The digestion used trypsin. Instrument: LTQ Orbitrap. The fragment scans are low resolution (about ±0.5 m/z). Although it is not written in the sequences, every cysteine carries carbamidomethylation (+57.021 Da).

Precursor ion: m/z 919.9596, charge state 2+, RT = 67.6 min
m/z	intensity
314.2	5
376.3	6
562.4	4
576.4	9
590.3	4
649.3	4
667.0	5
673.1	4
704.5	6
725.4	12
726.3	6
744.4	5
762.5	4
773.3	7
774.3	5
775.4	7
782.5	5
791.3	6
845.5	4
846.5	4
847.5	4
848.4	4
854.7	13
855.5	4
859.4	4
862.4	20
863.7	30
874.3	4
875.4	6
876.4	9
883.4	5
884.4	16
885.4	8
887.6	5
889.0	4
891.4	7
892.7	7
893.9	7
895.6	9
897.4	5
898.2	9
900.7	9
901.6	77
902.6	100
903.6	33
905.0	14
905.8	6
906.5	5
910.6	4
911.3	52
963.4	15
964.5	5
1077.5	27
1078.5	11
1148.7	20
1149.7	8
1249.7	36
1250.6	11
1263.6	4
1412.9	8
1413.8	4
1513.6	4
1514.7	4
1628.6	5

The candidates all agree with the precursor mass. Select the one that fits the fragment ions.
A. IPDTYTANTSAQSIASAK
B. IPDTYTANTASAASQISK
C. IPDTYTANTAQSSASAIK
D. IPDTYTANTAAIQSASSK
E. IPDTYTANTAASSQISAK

A, which is IPDTYTANTSAQSIASAK.

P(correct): 0.99
Annotation: 376.3: y4 | 562.4: a5 | 576.4: y6 | 590.3: b5 | 704.5: y7 | 744.4: b7-H2O | 762.5: b7 | 775.4: y8 | 845.5: y9-NH3 | 848.4: a8 | 859.4: b8-NH3 | 862.4: y9 | 863.7: y17^2 | 876.4: b8 | 911.3: precursor-H2O^2 | 963.4: y10 | 964.5: y10+i | 1077.5: y11 | 1078.5: y11+i | 1148.7: y12 | 1149.7: y12+i | 1249.7: y13 | 1250.6: y13+i | 1263.6: b12 | 1412.9: y14 | 1413.8: y14+i | 1513.6: y15 | 1514.7: y15+i